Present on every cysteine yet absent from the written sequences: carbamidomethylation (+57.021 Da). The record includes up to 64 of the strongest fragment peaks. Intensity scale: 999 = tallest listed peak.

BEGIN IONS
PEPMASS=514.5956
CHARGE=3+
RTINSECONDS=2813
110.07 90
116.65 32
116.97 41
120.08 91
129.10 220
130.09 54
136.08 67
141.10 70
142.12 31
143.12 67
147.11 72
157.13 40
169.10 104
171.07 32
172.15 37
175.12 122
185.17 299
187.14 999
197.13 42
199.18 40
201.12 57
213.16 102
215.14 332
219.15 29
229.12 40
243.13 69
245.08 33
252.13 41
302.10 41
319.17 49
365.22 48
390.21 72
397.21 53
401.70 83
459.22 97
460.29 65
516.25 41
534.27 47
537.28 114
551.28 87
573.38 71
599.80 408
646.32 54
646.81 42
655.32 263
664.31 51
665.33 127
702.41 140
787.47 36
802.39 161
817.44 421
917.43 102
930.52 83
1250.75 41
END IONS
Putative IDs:
1. TLEPALDHQFASGR 99%
Chemical formula: C67H104N20O22
Precursor error: +1.0 ppm
Explained intensity: 62%
Bonds covered: 10 of 13
Source protein: 40S ribosomal protein S8 (CAUS1442_LOCUS1230, A0A7R9WM72)
Location: 155-168
Observed mass: 1540.765 Da
Residues the ladder does not order: T1-L2, A5-L6, S12-G13
Fragment ions:
| m/z | ion |
|---|---|
| 187.14 | a2 |
| 599.80 | y11++ |
| 215.14 | b2 |
| 655.32 | y12-H2O++ |
| 802.39 | y7 |
| 665.33 | y6 |
| 175.12 | y1 |
| 537.28 | y5 |
| 169.10 | internal-PA |
| 917.43 | y8 |
| 459.22 | y8++ |
| 120.08 | immonium F |
| 110.07 | immonium H |
| 551.28 | y10++ |
| 401.70 | y7++ |
| 390.21 | y4 |
| 141.10 | internal-PA-CO |
| 243.13 | internal-LE |
| 201.12 | internal-LD-CO |
| 397.21 | internal-PALD |
| 664.31 | y12++ |
| 319.17 | y3 |
| 646.81 | b12-H2O++ |
| 197.13 | b2-H2O |
| 229.12 | internal-LD |

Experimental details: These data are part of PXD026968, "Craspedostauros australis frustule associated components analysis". organism=Craspedostauros australis. Conditions of this sample: material: frustule (cell wall) extract. The protease used was trypsin. The experiment used Q Exactive HF as its mass spectrometer.